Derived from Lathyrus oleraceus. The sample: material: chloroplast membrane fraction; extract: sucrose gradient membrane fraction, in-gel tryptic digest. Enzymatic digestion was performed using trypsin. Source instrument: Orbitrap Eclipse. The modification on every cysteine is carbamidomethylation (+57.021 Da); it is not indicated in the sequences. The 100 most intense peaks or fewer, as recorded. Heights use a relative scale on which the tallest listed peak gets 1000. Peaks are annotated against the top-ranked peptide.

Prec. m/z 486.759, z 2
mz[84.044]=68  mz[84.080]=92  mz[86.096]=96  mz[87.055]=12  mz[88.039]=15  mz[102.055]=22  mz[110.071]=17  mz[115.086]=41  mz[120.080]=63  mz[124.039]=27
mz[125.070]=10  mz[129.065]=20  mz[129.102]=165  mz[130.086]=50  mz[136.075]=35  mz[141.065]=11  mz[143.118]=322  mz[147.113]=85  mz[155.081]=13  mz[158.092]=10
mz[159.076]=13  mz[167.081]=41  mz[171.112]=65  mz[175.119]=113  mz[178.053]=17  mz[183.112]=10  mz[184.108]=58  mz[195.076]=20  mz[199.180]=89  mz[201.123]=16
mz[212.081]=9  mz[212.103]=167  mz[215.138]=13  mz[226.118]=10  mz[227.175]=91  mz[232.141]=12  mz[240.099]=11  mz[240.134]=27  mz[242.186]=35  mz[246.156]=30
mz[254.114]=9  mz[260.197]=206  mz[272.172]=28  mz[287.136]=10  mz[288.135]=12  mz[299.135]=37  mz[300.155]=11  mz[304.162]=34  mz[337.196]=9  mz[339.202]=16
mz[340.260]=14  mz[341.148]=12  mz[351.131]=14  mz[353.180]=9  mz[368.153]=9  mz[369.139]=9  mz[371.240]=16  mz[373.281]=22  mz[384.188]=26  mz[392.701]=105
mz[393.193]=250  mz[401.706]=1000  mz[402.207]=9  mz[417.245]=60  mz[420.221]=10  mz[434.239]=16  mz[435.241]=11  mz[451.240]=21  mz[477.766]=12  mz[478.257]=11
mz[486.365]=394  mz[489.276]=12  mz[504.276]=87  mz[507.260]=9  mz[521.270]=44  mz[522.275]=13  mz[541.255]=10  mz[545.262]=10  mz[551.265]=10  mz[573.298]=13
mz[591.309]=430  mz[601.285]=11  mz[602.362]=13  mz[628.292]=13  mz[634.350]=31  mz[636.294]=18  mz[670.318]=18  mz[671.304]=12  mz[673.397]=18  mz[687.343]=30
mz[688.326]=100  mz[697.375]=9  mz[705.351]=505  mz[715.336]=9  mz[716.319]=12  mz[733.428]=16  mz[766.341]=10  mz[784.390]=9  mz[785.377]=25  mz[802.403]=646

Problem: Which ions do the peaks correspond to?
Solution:
imm E-H2O	84.044
imm L/I	86.096
imm N	87.055
imm E	102.055
a2	143.118
y1-NH3	158.092
b2	171.112
y1	175.119
SL-H2O internal	183.112
PN-CO internal	184.108
SL internal	201.123
PN internal	212.103
y2-NH3	287.136
PNS internal	299.135
y2	304.162
y6++	353.180
y7-H2O++	392.701
y7-NH3++	393.193
y7++	401.706
y7++ iso1	402.207
y3	417.245
y8++	451.240
y4	504.276
y5-H2O	573.298
y5	591.309
PNSSLE internal	628.292
y6-H2O	687.343
y6-NH3	688.326
y6	705.351
y7-H2O	784.390
y7-NH3	785.377
y7	802.403

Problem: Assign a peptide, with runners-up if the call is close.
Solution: AVPNSSLER [confident]

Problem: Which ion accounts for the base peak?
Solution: m/z: 401.706 | Ion: y7++ | Description: the last 7 residues (PNSSLER), charge 2+

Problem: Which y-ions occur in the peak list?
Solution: y1, y2, y3, y4, y5, y6, y7 and y8.

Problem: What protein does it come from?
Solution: Large ribosomal subunit protein uL14c (rpl14, D5MAM6, Pisum sativum), residues 46 to 54.

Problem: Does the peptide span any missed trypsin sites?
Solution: No.